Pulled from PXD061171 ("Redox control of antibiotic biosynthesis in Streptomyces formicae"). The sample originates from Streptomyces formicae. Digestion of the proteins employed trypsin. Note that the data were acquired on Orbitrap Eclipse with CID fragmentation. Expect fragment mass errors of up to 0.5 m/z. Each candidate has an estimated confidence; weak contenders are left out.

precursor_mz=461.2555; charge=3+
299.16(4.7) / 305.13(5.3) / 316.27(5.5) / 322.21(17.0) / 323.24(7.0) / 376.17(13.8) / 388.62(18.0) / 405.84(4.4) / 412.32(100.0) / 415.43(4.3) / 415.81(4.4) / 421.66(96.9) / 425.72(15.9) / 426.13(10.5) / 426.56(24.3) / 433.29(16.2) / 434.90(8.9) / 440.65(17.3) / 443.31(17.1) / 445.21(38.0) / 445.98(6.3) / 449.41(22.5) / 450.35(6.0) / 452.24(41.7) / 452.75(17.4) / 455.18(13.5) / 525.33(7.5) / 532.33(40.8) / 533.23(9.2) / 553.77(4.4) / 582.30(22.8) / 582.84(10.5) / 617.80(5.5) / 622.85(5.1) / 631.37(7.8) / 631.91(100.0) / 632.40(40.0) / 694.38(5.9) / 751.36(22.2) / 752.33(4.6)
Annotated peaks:
* 694.38 = y7
* 751.36 = y8
* 376.17 = y8^2
* 425.72 = y9^2
* 433.29 = b2
* 532.33 = b3
* 631.37 = b4
* 525.33 = b8^2
* 553.77 = b9^2
* 582.30 = b10^2
* 631.91 = b11^2
* 421.66 = b11^3
* 388.62 = b6^2 or b10^3
* 533.23 = b3 iso1
* 752.33 = y8 iso1
First choice: [TMTpro]-GAVVGSHHGGVT
Match confidence: high, 99%
Modified residues: a TMTpro tag on the N-terminus; Molecular formula: C53[13C]7H97N17[15N]2O18; Calculated mass: 1380.7435 Da; Share of listed intensity explained: 47%; Cleavages seen: 8 of 11; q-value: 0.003; Taxon: Streptomyces formicae; Measured neutral mass: 1380.745 Da; Peptide ends: one end was not made by the enzyme; Order taken from the database: G1-A2, S6-H8